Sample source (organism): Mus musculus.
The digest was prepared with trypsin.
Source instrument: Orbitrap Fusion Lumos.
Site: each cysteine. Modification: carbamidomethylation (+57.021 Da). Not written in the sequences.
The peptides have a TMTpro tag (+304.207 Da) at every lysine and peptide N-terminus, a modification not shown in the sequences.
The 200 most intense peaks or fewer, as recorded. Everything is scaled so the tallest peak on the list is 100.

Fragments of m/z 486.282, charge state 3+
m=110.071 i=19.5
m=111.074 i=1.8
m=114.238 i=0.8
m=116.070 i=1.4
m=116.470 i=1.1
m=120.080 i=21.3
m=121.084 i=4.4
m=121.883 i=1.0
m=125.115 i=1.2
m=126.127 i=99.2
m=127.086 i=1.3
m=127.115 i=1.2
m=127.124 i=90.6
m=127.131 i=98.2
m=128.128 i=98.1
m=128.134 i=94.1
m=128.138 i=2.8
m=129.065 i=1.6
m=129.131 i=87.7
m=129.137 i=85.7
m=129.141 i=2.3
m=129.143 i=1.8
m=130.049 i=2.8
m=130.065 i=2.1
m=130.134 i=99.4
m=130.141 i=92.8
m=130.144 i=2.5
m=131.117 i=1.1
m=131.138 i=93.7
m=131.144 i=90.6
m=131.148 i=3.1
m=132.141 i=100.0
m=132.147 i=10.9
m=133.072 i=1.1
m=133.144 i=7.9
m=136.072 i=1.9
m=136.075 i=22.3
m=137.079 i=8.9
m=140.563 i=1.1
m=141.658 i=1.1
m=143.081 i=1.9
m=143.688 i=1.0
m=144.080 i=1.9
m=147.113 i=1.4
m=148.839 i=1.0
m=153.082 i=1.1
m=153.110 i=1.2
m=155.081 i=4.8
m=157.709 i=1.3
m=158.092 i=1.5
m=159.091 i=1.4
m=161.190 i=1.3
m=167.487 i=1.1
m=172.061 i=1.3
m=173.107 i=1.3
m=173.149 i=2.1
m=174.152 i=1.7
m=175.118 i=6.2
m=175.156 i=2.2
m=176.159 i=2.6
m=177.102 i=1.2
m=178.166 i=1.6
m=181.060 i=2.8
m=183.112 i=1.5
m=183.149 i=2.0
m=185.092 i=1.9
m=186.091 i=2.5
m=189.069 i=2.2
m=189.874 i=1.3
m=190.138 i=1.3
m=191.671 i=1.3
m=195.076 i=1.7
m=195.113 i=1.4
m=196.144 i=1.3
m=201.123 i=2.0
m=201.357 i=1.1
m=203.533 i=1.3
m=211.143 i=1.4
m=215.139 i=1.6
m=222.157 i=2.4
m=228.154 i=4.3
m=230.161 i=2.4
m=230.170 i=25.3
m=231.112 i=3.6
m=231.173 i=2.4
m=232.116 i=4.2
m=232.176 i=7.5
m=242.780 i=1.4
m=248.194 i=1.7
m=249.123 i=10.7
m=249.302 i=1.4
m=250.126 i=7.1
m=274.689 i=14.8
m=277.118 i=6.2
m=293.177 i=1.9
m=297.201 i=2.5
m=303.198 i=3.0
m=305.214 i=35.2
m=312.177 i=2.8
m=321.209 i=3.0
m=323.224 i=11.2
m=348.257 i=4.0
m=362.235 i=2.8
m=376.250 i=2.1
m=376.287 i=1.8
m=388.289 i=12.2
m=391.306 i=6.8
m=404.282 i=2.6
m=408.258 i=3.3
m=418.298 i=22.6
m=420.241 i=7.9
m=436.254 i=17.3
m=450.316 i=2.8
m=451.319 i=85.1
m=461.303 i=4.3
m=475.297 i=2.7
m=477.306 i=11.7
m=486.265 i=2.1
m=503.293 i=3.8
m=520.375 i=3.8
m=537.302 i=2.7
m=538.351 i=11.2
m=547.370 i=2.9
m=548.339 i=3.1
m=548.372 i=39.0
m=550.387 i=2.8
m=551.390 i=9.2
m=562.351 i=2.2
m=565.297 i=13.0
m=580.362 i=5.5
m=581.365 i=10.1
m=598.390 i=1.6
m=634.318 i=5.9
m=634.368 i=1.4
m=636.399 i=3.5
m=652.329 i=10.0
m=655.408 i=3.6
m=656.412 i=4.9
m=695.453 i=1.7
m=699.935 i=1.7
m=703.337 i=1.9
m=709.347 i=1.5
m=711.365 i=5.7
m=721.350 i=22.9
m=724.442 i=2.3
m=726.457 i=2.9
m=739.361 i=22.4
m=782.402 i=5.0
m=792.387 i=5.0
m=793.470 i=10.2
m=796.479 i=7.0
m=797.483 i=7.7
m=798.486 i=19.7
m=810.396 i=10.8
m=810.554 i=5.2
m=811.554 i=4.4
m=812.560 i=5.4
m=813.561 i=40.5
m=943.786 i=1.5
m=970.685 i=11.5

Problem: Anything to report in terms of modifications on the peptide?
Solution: No, there is none to report.

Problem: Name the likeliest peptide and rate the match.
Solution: MESSAVPK
Confidence: high, 99%

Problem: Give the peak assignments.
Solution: 451.319 is y1, 548.372 is y2, 274.689 is y2²⁺, 436.254 is b1, 565.297 is b2, 652.329 is b3, 739.361 is b4, 810.396 is b5, 634.318 is b3-H2O, 721.350 is b4-H2O, 792.387 is b5-H2O, 408.258 is a1, 537.302 is a2, 711.365 is a4, 782.402 is a5, 305.214 is tag ion, 126.127 is reporter, 127.124 is reporter, 127.131 is reporter, 128.128 is reporter, 128.134 is reporter, 128.138 is reporter, 129.131 is reporter, 129.137 is reporter, 129.141 is reporter, 129.143 is reporter, 130.134 is reporter, 130.141 is reporter, 130.144 is reporter, 131.138 is reporter, 131.144 is reporter, 131.148 is reporter, 132.141 is reporter, 132.147 is reporter, 133.144 is reporter